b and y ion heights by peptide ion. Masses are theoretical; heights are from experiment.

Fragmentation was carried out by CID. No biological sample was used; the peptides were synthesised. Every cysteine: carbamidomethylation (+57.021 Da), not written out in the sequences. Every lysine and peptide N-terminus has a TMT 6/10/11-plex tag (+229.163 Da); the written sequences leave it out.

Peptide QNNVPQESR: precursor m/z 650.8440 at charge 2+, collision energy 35
[262.151, 35] y2
[358.229, 17] b1
[391.194, 3] y3
[472.272, 9] b2
[519.252, 4] y4
[586.315, 41] b3
[616.305, 62] y5
[685.383, 100] b4
[715.373, 13] y6
[782.436, 1] b5
[829.416, 10] y7
[910.494, 8] b6
[943.459, 29] y8
[1039.537, 69] b7
[1126.569, 12] b8

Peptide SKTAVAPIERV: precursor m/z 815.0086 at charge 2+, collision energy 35
[274.187, 17] y2
[473.310, 22] b5++
[508.829, 44] b6++
[557.355, 22] b7++
[613.367, 56] y5
[656.911, 17] y10++
[674.460, 22] b2
[678.419, 39] b9++
[684.404, 39] y6
[756.469, 89] b10++
[775.508, 17] b3
[783.472, 17] y7
[846.545, 33] b4
[854.509, 17] y8
[945.613, 78] b5
[955.557, 28] y9
[1016.650, 100] b6
[1226.787, 11] b8
[1312.815, 6] y10
[1355.830, 39] b9

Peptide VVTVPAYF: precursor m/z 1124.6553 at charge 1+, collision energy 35
[329.150, 7] y2
[400.187, 2] y3
[428.307, 18] b2
[497.239, 5] y4
[529.355, 41] b3
[596.308, 1] y5
[628.423, 100] b4
[725.476, 2] b5
[796.424, 16] y7
[959.576, 29] b7

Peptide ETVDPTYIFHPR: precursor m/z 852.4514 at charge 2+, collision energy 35
[272.172, 1] y2
[359.213, 5] b1
[416.727, 1] y6++
[460.260, 5] b2
[515.777, 1] y8++
[556.299, 2] y4
[559.329, 4] b3
[669.383, 2] y5
[673.349, 5] y11++
[674.356, 85] b4
[716.869, 2] b10++
[832.446, 2] y6
[1030.547, 100] y8
[1035.520, 3] b7
[1145.574, 6] y9
[1148.604, 3] b8
[1244.642, 2] y10
[1295.672, 5] b9
[1345.690, 5] y11
[1432.731, 3] b10

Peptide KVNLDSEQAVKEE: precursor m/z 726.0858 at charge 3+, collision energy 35
[294.218, 3] b1++
[343.752, 2] b2++
[400.773, 17] b3++
[457.315, 11] b4++
[466.766, 2] y6++
[514.829, 100] b5++
[558.345, 12] b6++
[587.428, 4] b1
[622.866, 47] b7++
[632.317, 2] y9++
[634.361, 96] y3
[686.895, 90] b8++
[688.859, 2] y10++
[733.429, 16] y4
[771.948, 12] b10++
[800.539, 3] b3
[804.466, 26] y5
[913.624, 2] b4
[932.525, 12] y6
[950.577, 3] b11++
[1028.651, 5] b5
[1061.568, 4] y7
[1115.682, 2] b6
[1148.600, 31] y8
[1244.725, 5] b7
[1263.627, 3] y9
[1443.821, 1] b9
[1490.754, 2] y11

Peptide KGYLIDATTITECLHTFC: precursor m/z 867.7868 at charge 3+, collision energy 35
[404.260, 13] b3++
[427.165, 3] y3
[460.802, 13] b4++
[517.344, 22] b5++
[534.218, 1] y8++
[564.224, 13] y4
[574.858, 100] b6++
[587.428, 4] b1
[590.760, 1] y9++
[610.376, 32] b7++
[641.284, 4] y10++
[644.450, 1] b2
[660.900, 43] b8++
[677.308, 6] y5
[711.424, 50] b9++
[727.326, 9] y12++
[767.966, 46] b10++
[784.840, 4] y13++
[807.513, 6] b3
[818.490, 21] b11++
[837.338, 24] y6
[841.382, 9] y14++
[883.011, 26] b12++
[920.597, 6] b4
[963.026, 47] b13++
[966.381, 12] y7
[1019.568, 34] b14++
[1033.681, 6] b5
[1067.428, 32] y8
[1088.098, 9] b15++
[1138.622, 6] b16++
[1148.708, 9] b6
[1180.513, 12] y9
[1212.156, 6] b17++
[1219.745, 4] b7
[1281.560, 9] y10
[1320.793, 3] b8
[1382.608, 4] y11
[1421.840, 1] b9
[1453.645, 10] y12
[1534.925, 1] b10
[1568.672, 3] y13

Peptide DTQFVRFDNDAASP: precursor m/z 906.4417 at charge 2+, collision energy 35
[345.197, 7] b1
[460.204, 2] y5
[574.303, 4] b3
[619.794, 37] y11++
[676.843, 6] b9++
[721.372, 4] b4
[734.347, 100] y13++
[769.875, 21] b11++
[805.394, 49] b12++
[820.440, 7] b5
[836.342, 1] y8
[848.910, 89] b13++
[976.541, 2] b6
[992.443, 3] y9
[1091.512, 1] y10
[1123.610, 3] b7
[1238.637, 8] b8
[1352.680, 3] b9
[1467.707, 9] b10
[1538.744, 1] b11
[1609.781, 2] b12

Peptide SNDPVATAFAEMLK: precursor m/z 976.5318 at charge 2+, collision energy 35
[317.202, 2] b1
[376.276, 8] y1
[431.245, 5] b2
[489.360, 5] y2
[546.272, 86] b3
[620.400, 9] y3
[643.325, 2] b4
[742.393, 6] b5
[749.443, 6] y4
[813.430, 7] b6
[820.480, 7] y5
[914.478, 5] b7
[985.515, 2] b8
[1038.586, 7] y7
[1132.584, 4] b9
[1139.633, 10] y8
[1203.621, 4] b10
[1210.670, 9] y9
[1309.739, 2] y10
[1332.663, 6] b11
[1406.792, 100] y11
[1463.704, 4] b12
[1521.818, 2] y12
[1576.788, 7] b13
[1635.861, 2] y13

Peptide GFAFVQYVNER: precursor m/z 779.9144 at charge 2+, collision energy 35
[287.192, 29] b1
[304.162, 7] y2
[418.204, 12] y3
[434.260, 47] b2
[505.297, 57] b3
[517.273, 14] y4
[527.769, 3] y8++
[563.288, 1] y9++
[636.822, 4] y10++
[652.366, 100] b4
[680.336, 33] y5
[751.434, 85] b5
[808.395, 40] y6
[879.493, 96] b6
[907.463, 49] y7
[1042.556, 54] b7
[1054.532, 56] y8
[1125.569, 53] y9
[1141.624, 41] b8
[1255.667, 18] b9
[1272.637, 21] y10
[1384.710, 38] b10

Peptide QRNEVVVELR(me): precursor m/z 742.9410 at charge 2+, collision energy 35
[302.219, 70] y2
[358.229, 5] b1
[429.258, 2] y7++
[431.261, 1] y3
[478.280, 5] b6++
[514.330, 12] b2
[527.814, 10] b7++
[530.330, 2] y4
[564.330, 2] y9++
[592.335, 43] b8++
[628.373, 9] b3
[629.398, 5] y5
[648.877, 26] b9++
[728.466, 18] y6
[757.415, 12] b4
[856.484, 5] b5
[857.509, 8] y7
[955.552, 9] b6
[971.552, 10] y8
[1054.621, 10] b7
[1183.663, 100] b8
[1296.747, 15] b9

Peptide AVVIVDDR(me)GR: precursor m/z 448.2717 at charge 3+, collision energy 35
[175.119, 2] y1
[201.632, 26] y3++
[232.140, 6] y2
[259.146, 100] y4++
[301.207, 2] b1
[316.659, 2] y5++
[366.193, 2] y6++
[400.276, 7] b2
[402.257, 2] y3
[422.735, 1] y7++
[472.270, 2] y8++
[499.344, 16] b3
[517.284, 1] y4
[521.804, 3] y9++
[556.337, 1] b8++
[584.848, 4] b9++
[612.428, 12] b4
[711.497, 3] b5
[826.524, 33] b6
[941.551, 7] b7

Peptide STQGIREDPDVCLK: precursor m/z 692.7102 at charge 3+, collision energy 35
[376.276, 2] y1
[436.761, 2] b6++
[489.360, 2] y2
[501.283, 2] b7++
[558.796, 100] b8++
[603.330, 1] b4
[649.390, 3] y3
[664.836, 11] b10++
[716.414, 2] b5
[748.459, 11] y4
[794.385, 1] b12++
[880.464, 1] y13++
[960.539, 40] y6
[1116.585, 1] b8

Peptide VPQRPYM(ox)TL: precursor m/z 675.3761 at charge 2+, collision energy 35
[233.150, 2] y2
[329.239, 58] b1
[355.729, 3] b4++
[485.787, 2] b6++
[511.260, 3] y8++
[554.350, 3] b3
[559.305, 6] b7++
[609.829, 12] b8++
[640.301, 6] y5
[710.451, 7] b4
[796.402, 1] y6
[970.567, 1] b6
[1021.514, 100] y8

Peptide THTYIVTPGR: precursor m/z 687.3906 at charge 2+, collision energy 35
[232.140, 1] y2
[329.193, 41] y3
[331.218, 37] b1
[423.240, 14] b5++
[430.241, 36] y4
[453.756, 2] y8++
[468.277, 32] b2
[472.774, 8] b6++
[522.285, 11] y9++
[523.298, 5] b7++
[529.309, 38] y5
[569.324, 34] b3
[571.824, 1] b8++
[600.335, 6] b9++
[642.393, 54] y6
[732.388, 45] b4
[805.457, 76] y7
[845.472, 69] b5
[906.504, 72] y8
[944.540, 73] b6
[1043.563, 100] y9
[1045.588, 43] b7
[1199.662, 19] b9